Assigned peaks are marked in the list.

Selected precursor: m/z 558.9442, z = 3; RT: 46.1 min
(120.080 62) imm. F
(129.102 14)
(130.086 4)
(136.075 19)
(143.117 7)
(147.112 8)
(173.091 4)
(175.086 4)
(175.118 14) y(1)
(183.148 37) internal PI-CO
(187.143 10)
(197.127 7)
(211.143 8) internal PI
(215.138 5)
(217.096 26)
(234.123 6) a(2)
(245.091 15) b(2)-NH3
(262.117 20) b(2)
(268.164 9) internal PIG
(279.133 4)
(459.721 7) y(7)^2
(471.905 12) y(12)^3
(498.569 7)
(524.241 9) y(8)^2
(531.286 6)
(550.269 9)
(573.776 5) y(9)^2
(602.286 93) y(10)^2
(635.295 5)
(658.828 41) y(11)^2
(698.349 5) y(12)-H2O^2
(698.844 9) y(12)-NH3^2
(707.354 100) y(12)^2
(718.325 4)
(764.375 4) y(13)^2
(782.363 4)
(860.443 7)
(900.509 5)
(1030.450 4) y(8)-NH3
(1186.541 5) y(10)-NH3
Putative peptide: FNPIGVENTEENRR
Posterior probability: 0.99
Cleavages seen: 8 of 13; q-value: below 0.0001; Source protein: Fructose-bisphosphate aldolase (ALDOC, A0A671WRF5); Location: 105-118; Organism: Sparus aurata; Precursor neutral mass: 1673.811 Da

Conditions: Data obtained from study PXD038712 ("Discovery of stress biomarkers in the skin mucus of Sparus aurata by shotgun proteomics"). Taxon: Sparus aurata. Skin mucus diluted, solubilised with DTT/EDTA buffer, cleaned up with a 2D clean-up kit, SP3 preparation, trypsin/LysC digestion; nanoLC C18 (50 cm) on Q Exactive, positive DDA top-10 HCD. Experimental condition: material: skin mucus; treatment: hypoxia. The protease used was trypsin. Instrument used: Q Exactive.